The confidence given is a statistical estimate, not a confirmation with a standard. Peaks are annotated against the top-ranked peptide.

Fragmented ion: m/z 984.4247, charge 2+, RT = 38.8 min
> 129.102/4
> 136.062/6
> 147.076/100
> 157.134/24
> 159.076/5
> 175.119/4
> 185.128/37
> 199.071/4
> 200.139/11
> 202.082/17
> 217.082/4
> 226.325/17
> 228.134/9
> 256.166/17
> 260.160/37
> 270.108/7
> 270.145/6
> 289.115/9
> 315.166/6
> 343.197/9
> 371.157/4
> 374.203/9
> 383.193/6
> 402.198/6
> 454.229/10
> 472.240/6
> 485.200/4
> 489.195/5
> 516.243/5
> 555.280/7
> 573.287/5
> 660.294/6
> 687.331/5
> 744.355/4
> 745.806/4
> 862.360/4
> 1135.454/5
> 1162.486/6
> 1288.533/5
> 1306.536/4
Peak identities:
147.076  y1 +Q
260.160  y2 +I
374.203  y3 +N
185.128  b2 +AL
256.166  b3 +A
343.197  b4 +S
472.240  b5 +E
573.287  b6 +T
687.331  b7 +N
744.355  b8 +G
1162.486  b12
1306.536  b14 +GS
454.229  b5-H2O
555.280  b6-H2O
1288.533  b14-H2O
157.134  a2
159.076  AS internal
199.071  SE-H2O internal
200.139  NI-CO internal
202.082  SN internal
217.082  SE internal
228.134  NI internal
289.115  SNS internal
315.166  SNI internal
402.198  SSNI internal
Likeliest peptide: ALASETNGTDSN(deam)GSNSSNIQ
Conf.: 95%
Mods: deamidation on N12 | Formula: C75H122N24O38 | Theoretical neutral mass: 1966.8352 Da | Mass error: -0.2 ppm | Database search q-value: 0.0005 | Source protein: Protein phosphatase 3 catalytic subunit alpha (Ppp3ca, P63329)

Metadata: The sample comes from Rattus norvegicus. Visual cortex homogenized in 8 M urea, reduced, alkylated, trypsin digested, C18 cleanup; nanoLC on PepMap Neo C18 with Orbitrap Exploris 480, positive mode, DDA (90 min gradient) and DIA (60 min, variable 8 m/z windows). Experimental condition: strain: Brown Norway; material: visual cortex. Proteins were digested with trypsin. Instrument for these spectra: Orbitrap Exploris 480.